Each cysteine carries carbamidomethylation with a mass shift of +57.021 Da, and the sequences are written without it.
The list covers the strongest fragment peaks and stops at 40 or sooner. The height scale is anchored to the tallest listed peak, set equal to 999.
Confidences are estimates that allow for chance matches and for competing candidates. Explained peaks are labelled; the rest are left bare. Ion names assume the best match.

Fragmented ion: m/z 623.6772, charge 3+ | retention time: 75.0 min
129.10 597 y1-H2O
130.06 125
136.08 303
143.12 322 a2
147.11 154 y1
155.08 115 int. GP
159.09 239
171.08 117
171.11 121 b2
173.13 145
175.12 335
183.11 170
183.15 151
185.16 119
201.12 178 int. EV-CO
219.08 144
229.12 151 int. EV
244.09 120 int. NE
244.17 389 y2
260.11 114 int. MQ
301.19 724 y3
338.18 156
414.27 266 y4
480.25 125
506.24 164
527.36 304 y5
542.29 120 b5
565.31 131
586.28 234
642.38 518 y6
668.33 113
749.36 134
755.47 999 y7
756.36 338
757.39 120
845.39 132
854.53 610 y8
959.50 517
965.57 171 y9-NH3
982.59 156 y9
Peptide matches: {"AVKNEVDMQVLDLLGPK": "99%"}
PTMs: none | Precursor mass error: +1.1 ppm | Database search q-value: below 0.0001 | Observed mass: 1868.010 Da

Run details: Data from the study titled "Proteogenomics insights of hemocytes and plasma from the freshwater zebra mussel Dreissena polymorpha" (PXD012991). Taxonomy: Dreissena polymorpha. Enzymatic digestion was performed using trypsin. The experiment used Q Exactive as its mass spectrometer.